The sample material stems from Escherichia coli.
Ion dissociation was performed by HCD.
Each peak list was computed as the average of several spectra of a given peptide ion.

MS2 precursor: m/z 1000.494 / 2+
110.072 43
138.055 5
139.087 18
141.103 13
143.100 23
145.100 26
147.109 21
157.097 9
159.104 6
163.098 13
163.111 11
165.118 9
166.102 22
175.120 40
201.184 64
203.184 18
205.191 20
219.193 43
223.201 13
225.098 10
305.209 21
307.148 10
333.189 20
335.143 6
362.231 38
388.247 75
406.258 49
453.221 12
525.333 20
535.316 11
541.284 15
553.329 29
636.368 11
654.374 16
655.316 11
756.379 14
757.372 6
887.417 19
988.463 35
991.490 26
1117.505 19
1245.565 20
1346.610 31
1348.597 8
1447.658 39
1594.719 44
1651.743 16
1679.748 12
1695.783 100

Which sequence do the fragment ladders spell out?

For precursor m/z 1000.494 and charge 2+: neutral mass 1998.973 Da.

For the y series, read from the C-terminus and start from water plus a proton (19.018):
y1 175.120: +156.102 = R
y3 333.189: +158.069 = maybe A + S, or G + T; order not shown
y5 541.284: +208.095 = maybe A + H; order not shown
y7 756.379: +215.095 = maybe N + T, or Q + S; order not shown
y8 887.417: +131.038 = M
y9 988.463: +101.046 = T
y10 1117.505: +129.042 = E
y11 1245.565: +128.060 = Q
y12 1346.610: +101.045 = T
y13 1447.658: +101.048 = T
y14 1594.719: +147.061 = F
What is left from the last y ion to MH+: 405.26 = T with the terminal +304.21

Series: b; read from: N-terminus; start: a proton (1.007):
b1 406.258: +405.251 = T with the terminal +304.21
b2 553.329: +147.071 = F
b3 654.374: +101.045 = T

Reading, N- to C-terminus: [+304.2054]-TFTTQETM(215.095 Da)(208.095 Da)(158.069 Da)R (unresolved stretches are given as masses).

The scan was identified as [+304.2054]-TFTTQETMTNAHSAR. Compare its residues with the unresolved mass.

215.095 = TN (calculated 215.091)
208.095 = AH (calculated 208.096)
158.069 = SA (calculated 158.069)
Whole peptide: calculated 1998.974 Da, measured 1998.973.

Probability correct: 99%
Assigned peaks:
m/z 110.072: H immonium
m/z 175.120: y1
m/z 225.098: int(HS)
m/z 305.209: tag ion
m/z 333.189: y3
m/z 406.258: b1
m/z 453.221: y4-NH3
m/z 525.333: a2
m/z 535.316: b2-H2O
m/z 541.284: y5
m/z 553.329: b2
m/z 636.368: b3-H2O
m/z 654.374: b3
m/z 756.379: y7
m/z 757.372: y7 13C
m/z 887.417: y8
m/z 988.463: y9
m/z 991.490: precursor-H2O++
m/z 1117.505: y10
m/z 1245.565: y11
m/z 1346.610: y12
m/z 1447.658: y13
m/z 1594.719: y14